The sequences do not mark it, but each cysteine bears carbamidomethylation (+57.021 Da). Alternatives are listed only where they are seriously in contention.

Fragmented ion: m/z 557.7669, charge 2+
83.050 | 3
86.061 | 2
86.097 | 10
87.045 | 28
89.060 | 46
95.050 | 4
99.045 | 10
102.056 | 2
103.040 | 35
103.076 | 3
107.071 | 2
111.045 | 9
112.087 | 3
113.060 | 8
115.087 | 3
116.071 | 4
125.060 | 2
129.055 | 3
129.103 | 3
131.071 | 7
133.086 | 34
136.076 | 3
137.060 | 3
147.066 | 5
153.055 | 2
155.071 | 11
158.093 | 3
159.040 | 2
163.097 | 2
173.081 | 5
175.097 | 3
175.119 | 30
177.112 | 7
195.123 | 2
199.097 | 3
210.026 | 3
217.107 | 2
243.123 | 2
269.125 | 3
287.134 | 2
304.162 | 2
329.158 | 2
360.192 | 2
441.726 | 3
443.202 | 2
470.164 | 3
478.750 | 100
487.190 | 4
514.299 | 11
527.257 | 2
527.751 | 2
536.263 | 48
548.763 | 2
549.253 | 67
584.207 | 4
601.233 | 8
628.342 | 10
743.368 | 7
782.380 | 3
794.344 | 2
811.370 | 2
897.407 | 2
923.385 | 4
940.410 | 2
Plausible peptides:
1. [+43.0058]-DGRDNPLER [0.65]
Neutral mass: 1113.519 Da
Fragment assignments: imm(L/I) 86.097; imm(E) 102.056; imm(R-NH3) 112.087; y1-NH3 158.093; b1 159.040; y1 175.119; y2-NH3 287.134; y2 304.162; internal-GRD 329.158; y7-NH3++ 441.726; internal-GRDN 443.202; b4-NH3 470.164; y8++ 478.750; b4 487.190; y4 514.299; p-H2O++ 548.763; p-NH3++ 549.253; b5-NH3 584.207; b5 601.233; y5 628.342; y6 743.368; b7-NH3 794.344; b7 811.370; b8-NH3 923.385; b8 940.410

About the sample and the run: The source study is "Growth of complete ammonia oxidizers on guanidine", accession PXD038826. Species sampled: Candidatus Nitrospira inopinata. Enzyme: trypsin. Fragmentation: HCD; instrument: Q Exactive HF.